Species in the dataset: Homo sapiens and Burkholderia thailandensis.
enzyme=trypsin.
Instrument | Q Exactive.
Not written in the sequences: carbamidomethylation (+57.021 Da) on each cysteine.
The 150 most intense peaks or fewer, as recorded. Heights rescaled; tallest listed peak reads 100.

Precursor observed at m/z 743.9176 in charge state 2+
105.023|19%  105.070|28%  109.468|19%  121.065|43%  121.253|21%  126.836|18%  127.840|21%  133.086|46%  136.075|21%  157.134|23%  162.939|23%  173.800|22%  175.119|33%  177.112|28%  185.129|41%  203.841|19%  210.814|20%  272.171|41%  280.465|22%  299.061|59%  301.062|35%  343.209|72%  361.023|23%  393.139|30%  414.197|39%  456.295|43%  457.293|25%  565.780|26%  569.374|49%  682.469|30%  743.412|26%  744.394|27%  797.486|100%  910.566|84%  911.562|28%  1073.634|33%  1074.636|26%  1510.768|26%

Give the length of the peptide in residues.
A total of 13 residues.

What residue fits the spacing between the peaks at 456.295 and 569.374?
The step is 113.079; leucine or isoleucine (L/I) has residue mass 113.084 and matches it.

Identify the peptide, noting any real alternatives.
LANDYIDLLLAPR - 0.99

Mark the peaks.
175.12 [y1], 272.17 [y2], 343.21 [y3], 456.30 [y4], 569.37 [y5], 682.47 [y6], 797.49 [y7], 910.57 [y8], 1073.63 [y9], 185.13 [b2], 414.20 [b4], 157.13 [a2], 393.14 [internal NDY], 136.08 [imm. Y], 911.56 [y8 iso1], 1074.64 [y9 iso1]

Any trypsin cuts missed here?
Count: 0.

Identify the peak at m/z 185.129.
The peak at m/z 185.129 is the ion b2, which here means the first 2 residues (LA), charge 1+.

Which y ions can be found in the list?
y1, y2, y3, y4, y5, y6, y7, y8 and y9.

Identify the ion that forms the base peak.
m/z 797.486 is due to y7, that is, the last 7 residues (DLLLAPR), charge 1+.